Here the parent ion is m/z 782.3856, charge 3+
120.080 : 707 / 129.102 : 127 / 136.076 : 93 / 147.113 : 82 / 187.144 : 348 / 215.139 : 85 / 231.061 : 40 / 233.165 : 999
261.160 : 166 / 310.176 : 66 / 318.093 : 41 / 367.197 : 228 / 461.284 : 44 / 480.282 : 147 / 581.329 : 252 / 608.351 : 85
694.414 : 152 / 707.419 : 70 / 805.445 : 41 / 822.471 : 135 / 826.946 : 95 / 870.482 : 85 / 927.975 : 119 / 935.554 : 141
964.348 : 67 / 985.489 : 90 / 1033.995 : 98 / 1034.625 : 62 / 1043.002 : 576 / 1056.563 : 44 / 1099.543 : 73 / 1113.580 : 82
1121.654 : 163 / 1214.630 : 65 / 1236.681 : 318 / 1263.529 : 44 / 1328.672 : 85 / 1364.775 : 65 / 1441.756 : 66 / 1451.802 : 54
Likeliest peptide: FIDDSDSNSKN[Deamidated]SVLQITLGYK
Probability: 99%
Runners-up: none
Formula: C102H161N25O38
Precursor error: -3.6 ppm
Explained intensity: 89%
Bonds covered: 18 of 20
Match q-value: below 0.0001
Protein match: Outer membrane protein beta-barrel domain-containing protein (CTM62_11425, A0A2D3L9X3)
Position in protein: 179-199
Matched peaks: y1 (147.113) | y2 (310.176) | y3 (367.197) | y4 (480.282) | y5 (581.329) | y6 (694.414) | y7 (822.471) | y8 (935.554) | y9 (1034.625) | y10 (1121.654) | y11 (1236.681) | y12 (1364.775) | y13 (1451.802) | y15(2+) (826.946) | y17(2+) (927.975) | y18(2+) (985.489) | y19(2+) (1043.002) | y20(2+) (1099.543) | b2 (261.160) | y1-H2O (129.102) | y7-NH3 (805.445) | y19-H2O(2+) (1033.995) | b9-NH3 (964.348) | a2 (233.165) | int IT-CO (187.144) | int IT (215.139) | int DD (231.061) | int DDS (318.093) | F immonium (120.080) | Y immonium (136.076)

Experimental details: The sample derives from Prevotella intermedia ATCC 25611 = DSM 20706. Digestion of the proteins employed trypsin. Run on Orbitrap Fusion Lumos.